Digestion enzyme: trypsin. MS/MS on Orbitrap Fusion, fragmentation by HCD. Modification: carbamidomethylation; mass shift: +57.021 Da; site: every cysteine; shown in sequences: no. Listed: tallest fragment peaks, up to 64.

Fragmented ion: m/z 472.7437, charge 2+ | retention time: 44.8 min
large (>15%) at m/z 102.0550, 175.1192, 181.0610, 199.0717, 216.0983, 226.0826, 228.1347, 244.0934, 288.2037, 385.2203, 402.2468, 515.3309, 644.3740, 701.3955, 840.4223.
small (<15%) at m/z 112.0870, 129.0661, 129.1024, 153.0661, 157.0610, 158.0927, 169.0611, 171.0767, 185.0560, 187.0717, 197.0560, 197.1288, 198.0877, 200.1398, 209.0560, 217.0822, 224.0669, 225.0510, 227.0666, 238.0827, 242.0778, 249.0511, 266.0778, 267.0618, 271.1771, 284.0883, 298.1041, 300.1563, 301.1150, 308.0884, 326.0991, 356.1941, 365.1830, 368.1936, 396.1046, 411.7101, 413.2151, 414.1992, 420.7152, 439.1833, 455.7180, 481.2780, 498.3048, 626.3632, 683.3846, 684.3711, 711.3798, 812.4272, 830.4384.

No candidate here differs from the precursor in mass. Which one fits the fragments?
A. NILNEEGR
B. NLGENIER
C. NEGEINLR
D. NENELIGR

It's C: NEGEINLR. Matching the b and y ions to the spectrum gives 3 for A, 4 for B, 9 for C and 4 for D.

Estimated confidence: 0.99
Fragment assignments: 701.40 -> y6, 515.33 -> y4, 402.25 -> y3, 216.10 -> a2, 175.12 -> y1, 102.06 -> Imm-E, 644.37 -> y5, 226.08 -> b2-H2O, 244.09 -> b2, 228.13 -> int IN, 385.22 -> y3-NH3, 288.20 -> y2, 271.18 -> y2-NH3, 200.14 -> int IN-CO, 830.44 -> y7, 626.36 -> y5-H2O, 158.09 -> y1-NH3, 227.07 -> b2-NH3, 187.07 -> int EG, 683.38 -> y6-H2O, 812.43 -> y7-H2O, 414.20 -> int GEIN, 498.30 -> y4-NH3, 300.16 -> int GEI, 284.09 -> b3-NH3, 684.37 -> y6-NH3, 301.12 -> b3, 169.06 -> int EG-H2O, 112.09 -> Imm-R-NH3